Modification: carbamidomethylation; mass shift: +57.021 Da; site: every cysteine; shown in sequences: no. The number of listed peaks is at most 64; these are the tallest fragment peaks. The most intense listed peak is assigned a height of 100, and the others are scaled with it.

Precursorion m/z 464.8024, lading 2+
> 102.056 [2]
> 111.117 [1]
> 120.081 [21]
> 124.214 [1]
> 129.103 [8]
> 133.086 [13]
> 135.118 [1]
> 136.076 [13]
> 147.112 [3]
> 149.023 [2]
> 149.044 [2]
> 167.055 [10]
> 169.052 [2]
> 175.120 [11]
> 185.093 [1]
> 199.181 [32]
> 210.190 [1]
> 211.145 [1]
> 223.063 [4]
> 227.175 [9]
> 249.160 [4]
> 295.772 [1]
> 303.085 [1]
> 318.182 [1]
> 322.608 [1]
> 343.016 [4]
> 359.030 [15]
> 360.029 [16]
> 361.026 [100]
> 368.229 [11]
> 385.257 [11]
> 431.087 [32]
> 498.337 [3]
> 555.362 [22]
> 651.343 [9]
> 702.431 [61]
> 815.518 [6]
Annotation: immonium F at 120.081; y1 at 175.120; a2 at 199.181; int. LP at 211.145; b2 at 227.175; int. LFG at 318.182; y3-NH3 at 368.229; y3 at 385.257; y4 at 498.337; y5 at 555.362; y6 at 702.431; y7 at 815.518
Putative peptide: LLFGLPIR
Reliability: confident
Lower-ranked matches: none found
Mods: none; Molecular formula: C46H77N11O9; Monoisotopic mass: 927.5906 Da; Intensity explained: 43%; Bond coverage: 6 of 7; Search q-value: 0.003; Neutral mass: 927.590 Da; Stretches of unproven order: P6-I7

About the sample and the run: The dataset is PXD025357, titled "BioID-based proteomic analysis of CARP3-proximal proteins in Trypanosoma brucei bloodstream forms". The sample is from Trypanosoma brucei. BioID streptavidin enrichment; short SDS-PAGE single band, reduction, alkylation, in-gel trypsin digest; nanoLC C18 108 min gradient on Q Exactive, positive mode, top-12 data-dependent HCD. The sample: material: cells; time: bloodstream form. The digestion used trypsin. What were the spectra measured on? Q Exactive. Peaks come from MaxQuant's processed lists, in which most multiply charged fragments are given as 1+.